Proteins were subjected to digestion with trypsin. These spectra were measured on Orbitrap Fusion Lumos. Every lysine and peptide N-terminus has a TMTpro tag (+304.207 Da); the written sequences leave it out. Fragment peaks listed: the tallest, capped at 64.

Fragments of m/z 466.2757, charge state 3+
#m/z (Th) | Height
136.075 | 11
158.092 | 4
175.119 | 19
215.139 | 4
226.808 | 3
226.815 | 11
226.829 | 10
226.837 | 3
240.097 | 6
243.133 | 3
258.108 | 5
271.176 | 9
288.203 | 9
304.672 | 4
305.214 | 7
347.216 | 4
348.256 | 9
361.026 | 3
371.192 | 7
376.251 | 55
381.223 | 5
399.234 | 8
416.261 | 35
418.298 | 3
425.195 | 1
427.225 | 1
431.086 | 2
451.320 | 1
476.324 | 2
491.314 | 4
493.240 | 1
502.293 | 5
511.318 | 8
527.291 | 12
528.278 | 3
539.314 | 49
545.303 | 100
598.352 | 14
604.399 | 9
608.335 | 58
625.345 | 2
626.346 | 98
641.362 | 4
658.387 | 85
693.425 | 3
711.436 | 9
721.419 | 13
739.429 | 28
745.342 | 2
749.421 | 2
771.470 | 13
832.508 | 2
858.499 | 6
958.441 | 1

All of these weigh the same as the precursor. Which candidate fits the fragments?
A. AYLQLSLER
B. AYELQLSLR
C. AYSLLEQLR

It's C: AYSLLEQLR.

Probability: 99%
Peak labels: immonium Y (136.075), y1-17 (158.092), y1 (175.119), int. LE-28 (215.139), int. EQ-18 (240.097), int. LE (243.133), int. EQ (258.108), y2-17 (271.176), y2 (288.203), tag ion (305.214), a1 (348.256), int. LEQ (371.192), b1 (376.251), y3-17 (399.234), y3 (416.261), a2 (511.318), y4-18 (527.291), y4-17 (528.278), b2 (539.314), y4 (545.303), a3 (598.352), b3-18 (608.335), b3 (626.346), y5-17 (641.362), y5 (658.387), a4 (711.436), b4-18 (721.419), b4 (739.429), y6 (771.470), y7 (858.499)